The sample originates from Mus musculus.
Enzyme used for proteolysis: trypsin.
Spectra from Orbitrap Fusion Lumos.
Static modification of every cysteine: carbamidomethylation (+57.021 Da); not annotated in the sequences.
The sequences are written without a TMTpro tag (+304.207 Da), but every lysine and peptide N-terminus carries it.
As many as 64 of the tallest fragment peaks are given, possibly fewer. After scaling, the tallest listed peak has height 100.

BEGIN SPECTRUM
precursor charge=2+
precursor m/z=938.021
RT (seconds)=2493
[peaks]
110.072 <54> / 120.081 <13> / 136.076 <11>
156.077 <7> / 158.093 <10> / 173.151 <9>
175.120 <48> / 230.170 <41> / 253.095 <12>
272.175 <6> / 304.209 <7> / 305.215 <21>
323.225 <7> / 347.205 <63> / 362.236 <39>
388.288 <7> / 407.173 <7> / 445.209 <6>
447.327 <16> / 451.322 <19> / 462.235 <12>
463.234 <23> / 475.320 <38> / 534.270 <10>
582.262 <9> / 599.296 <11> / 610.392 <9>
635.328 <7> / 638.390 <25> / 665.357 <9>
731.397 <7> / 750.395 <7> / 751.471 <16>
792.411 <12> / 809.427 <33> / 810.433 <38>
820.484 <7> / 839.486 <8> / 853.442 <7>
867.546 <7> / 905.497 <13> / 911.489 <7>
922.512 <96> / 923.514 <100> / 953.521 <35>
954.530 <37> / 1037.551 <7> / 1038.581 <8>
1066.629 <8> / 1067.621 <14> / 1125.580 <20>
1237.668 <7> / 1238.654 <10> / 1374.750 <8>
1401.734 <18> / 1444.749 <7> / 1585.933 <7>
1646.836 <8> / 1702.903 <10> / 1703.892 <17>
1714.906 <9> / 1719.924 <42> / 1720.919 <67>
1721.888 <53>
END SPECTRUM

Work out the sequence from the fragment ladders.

From precursor m/z 938.021 and charge 2+, the neutral mass comes to 1874.027 Da.

From a start of water plus a proton (19.018), the y ions read from the C-terminal end:
y1 175.120: +156.102 = R
y3 347.205: +172.085 = perhaps A + T (order unknown)
y4 462.235: +115.030 = D
y5 599.296: +137.061 = H
y7 809.427: +210.131 = perhaps L/I + P (order unknown)
y8 922.512: +113.085 = L/I
y9 1037.551: +115.039 = D
y11 1237.668: +200.117 = perhaps L/I + S, or T + V (order unknown)
Subtract the last y ion from the whole peptide (MH+): 637.37 = perhaps F + W, after taking off the terminal +304.21 (order unknown)

Here is the b series, read from the N-terminus and starting from a proton (1.007):
b1 362.236: +361.229 = G with the terminal +304.21
b2 475.320: +113.084 = L/I
b3 638.390: +163.070 = Y
b4 751.471: +113.081 = L/I
b6 953.521: +202.050 = perhaps D + S (order unknown)

Joining the ladders at b 751.471 and y 1037.551: 87.02 = S

Combined: GLYLSDL[210.131]HD[172.085]R. These steps give only the mass of each gap. L stands for leucine or isoleucine, which have the same mass.

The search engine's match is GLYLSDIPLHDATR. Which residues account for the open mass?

210.131: PL, 210.137 by calculation
172.085: AT, 172.085 by calculation
Total: 1874.022 Da calculated, 1874.027 Da from the precursor.

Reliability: 99%
Assigned peaks: [(923.514, "y8 isotope"), (922.512, "y8"), (347.205, "y3"), (110.072, "Imm-H"), (175.120, "y1"), (362.236, "b1"), (475.320, "b2"), (954.530, "b6 isotope"), (953.521, "b6"), (809.427, "y7"), (638.390, "b3"), (463.234, "internal-PLHD"), (305.215, "whole tag"), (447.327, "a2"), (751.471, "b4"), (905.497, "y8-NH3"), (253.095, "internal-HD"), (792.411, "y7-NH3"), (462.235, "y4"), (599.296, "y5"), (136.076, "Imm-Y"), (158.093, "y1-NH3"), (534.270, "internal-PLHDA"), (610.392, "a3"), (582.262, "y5-NH3"), (1066.629, "b7"), (820.484, "b5-H2O"), (1237.668, "y11"), (1037.551, "y9"), (445.209, "y4-NH3")]